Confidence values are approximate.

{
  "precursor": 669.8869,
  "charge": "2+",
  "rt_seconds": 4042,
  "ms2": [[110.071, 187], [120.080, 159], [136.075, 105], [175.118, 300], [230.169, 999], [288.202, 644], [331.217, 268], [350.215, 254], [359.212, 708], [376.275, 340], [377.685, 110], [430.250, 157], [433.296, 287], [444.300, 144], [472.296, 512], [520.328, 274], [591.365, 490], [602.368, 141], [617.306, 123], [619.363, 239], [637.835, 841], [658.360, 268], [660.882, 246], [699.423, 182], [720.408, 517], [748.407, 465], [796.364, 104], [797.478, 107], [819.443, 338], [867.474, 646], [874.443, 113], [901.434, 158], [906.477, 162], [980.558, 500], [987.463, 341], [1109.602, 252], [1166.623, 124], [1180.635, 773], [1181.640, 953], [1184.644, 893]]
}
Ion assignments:
230.169 whole tag
359.212 b1
867.474 y5
720.408 y4
472.296 b2
980.558 y6
591.365 y3
748.407 b4
376.275 y1
331.217 a1
660.882 prec-H2O++
619.363 b3
120.080 imm. F
444.300 a2
Peptide: [+229.1629]-ELFEQSK[+229.1629]
Confidence: near certain, 99%
Chemical formula: C55[13C]8H101N11[15N]2O18 | Monoisotopic mass: 1337.7597 Da | Mass error: -0.3 ppm | Intensity explained: 43% | Cleavages seen: 5 of 6 | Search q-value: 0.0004 | Neutral mass: 1337.759 Da | Stretches of unproven order: Q5-S6

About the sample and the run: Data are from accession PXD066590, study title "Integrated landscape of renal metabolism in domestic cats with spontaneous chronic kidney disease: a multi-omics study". Sample: Felis catus. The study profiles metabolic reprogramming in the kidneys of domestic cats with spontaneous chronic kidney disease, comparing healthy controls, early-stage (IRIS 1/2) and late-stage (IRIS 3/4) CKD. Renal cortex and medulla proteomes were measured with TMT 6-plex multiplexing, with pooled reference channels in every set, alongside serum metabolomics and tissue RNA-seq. Sample conditions: material: kidney cortex. For digestion, trypsin was used. MS/MS acquired on Orbitrap Fusion Lumos.